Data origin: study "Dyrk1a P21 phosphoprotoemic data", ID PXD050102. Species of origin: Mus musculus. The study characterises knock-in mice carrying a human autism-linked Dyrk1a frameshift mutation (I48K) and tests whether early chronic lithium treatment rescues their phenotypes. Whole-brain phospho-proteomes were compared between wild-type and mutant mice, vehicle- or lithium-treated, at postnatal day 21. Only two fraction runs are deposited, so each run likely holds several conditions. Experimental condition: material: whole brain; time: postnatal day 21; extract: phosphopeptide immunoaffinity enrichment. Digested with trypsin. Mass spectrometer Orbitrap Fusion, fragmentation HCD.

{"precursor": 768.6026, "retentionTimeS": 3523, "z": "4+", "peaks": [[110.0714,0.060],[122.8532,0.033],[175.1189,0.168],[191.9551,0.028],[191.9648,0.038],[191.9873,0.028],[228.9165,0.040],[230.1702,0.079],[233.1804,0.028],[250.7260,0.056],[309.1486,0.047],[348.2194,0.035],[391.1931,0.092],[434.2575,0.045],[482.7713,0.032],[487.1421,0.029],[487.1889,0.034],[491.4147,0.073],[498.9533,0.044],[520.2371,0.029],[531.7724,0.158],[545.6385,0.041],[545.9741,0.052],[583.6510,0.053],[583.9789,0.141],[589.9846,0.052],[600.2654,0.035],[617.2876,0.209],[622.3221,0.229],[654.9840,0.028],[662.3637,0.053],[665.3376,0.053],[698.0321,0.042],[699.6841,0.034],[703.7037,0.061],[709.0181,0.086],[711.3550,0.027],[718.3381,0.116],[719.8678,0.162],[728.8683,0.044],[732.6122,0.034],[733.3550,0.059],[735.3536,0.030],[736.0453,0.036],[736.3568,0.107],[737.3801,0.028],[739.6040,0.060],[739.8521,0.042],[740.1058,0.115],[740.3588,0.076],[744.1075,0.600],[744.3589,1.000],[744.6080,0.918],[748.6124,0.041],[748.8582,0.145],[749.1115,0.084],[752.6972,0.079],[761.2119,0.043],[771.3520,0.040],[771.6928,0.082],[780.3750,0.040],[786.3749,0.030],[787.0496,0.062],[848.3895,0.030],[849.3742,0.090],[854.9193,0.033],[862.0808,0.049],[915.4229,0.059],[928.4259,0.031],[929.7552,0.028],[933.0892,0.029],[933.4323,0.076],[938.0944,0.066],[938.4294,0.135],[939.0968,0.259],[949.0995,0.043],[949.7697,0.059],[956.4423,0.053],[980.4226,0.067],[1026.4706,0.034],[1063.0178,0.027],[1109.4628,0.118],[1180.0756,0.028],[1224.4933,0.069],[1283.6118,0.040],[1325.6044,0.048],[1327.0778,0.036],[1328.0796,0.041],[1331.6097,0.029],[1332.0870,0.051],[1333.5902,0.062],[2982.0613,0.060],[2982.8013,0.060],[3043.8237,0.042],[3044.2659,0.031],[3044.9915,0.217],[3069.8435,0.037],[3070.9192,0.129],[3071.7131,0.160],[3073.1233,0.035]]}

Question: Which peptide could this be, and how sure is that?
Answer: (+304.21)-ELDREDK(+304.21)AS(+79.97)DDEMMTPESER
Probability correct: 0.99
Alternative assignments: n/a

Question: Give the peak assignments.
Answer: 175.1189 = y1, 391.1931 = y3, 520.2371 = y4, 617.2876 = y5, 309.1486 = y5²⁺, 718.3381 = y6, 849.3742 = y7, 980.4226 = y8, 1109.4628 = y9, 1224.4933 = y10, 434.2575 = b1, 662.3637 = b3, 531.7724 = b6²⁺, 498.9533 = b7³⁺, 654.9840 = b11³⁺, 600.2654 = y5-NH3, 956.4423 = y14-H3PO4²⁺, 1063.0178 = b13-H3PO4²⁺, 1332.0870 = b17-H2O²⁺, 744.1075 = p-H3PO4⁴⁺, 786.3749 = int DK(+304.21)AS(+79.97), 744.3589 = p-H3PO4⁴⁺ iso1, 744.6080 = p-H3PO4⁴⁺ iso2

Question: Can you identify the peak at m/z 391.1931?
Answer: Identity of m/z 391.1931: y3 - the last 3 residues (SER), charge 1+.

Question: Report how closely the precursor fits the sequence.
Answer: Expected m/z 768.6012; deviation +1.8 ppm.